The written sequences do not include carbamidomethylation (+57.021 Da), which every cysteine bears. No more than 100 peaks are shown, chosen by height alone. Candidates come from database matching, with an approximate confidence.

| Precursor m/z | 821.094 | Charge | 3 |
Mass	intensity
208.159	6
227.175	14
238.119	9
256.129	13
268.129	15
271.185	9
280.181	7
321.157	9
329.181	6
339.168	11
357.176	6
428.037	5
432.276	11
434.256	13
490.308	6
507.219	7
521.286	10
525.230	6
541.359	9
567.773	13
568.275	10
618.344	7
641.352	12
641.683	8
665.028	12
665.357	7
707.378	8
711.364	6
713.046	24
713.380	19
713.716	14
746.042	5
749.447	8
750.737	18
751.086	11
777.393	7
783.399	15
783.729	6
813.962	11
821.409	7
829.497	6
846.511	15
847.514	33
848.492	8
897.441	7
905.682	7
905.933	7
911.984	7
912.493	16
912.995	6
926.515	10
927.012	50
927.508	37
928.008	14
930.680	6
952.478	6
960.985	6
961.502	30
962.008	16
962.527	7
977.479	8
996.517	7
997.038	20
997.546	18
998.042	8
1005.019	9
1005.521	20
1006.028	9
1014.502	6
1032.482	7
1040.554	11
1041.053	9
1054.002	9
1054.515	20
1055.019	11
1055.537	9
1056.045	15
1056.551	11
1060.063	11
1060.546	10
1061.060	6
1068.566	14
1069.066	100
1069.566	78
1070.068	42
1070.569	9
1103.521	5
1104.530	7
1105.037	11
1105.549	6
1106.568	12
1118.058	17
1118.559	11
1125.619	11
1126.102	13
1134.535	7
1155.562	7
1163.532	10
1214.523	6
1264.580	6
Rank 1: ILGSAS(ph)PEEEQEK(+4)PILDR(+6)PTR(+6) [98%]
Modifications: phosphorylation on S6, a SILAC label on K13, a heavy SILAC label on R18 and a heavy SILAC label on R21
Formula: C89[13C]12H166[2H]4N29O39P
Explained intensity: 41%
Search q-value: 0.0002
Organism: Homo sapiens
Measured neutral mass: 2460.260 Da
Identified fragments: {"227.18": "b2", "271.19": "y4^2", "329.18": "internal-LGSA", "490.31": "y8^2", "541.36": "y4", "749.45": "y12^2", "783.40": "y20^3", "783.73": "y20^3 13C", "813.96": "y13^2", "911.98": "b17-H3PO4^2", "927.01": "y15^2", "927.51": "y15^2 13C", "928.01": "y15^2 13C2", "997.04": "y17-H3PO4^2", "997.55": "y17-H3PO4^2 13C", "998.04": "y17-H3PO4^2 13C2", "1040.55": "y18-H3PO4^2", "1041.05": "y18-H3PO4^2 13C", "1069.07": "y19-H3PO4^2", "1069.57": "y19-H3PO4^2 13C", "1070.07": "y19-H3PO4^2 13C2", "1070.57": "y19-H3PO4^2 13C3", "1118.06": "y19^2", "1118.56": "y19^2 13C", "1125.62": "y20-H3PO4^2"}

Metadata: The sample was sourced from Homo sapiens. Sample conditions: strain: Jurkat (CD22BBz CAR clone) co-incubated with NALM6; material: cells; time: 15 min co-incubation; extract: phosphopeptides (TiO2 and Fe-NTA enrichment); fraction: high pH fraction 5. Peptides were generated by digestion with trypsin. Recorded with HCD fragmentation (instrument: Q Exactive HF-X).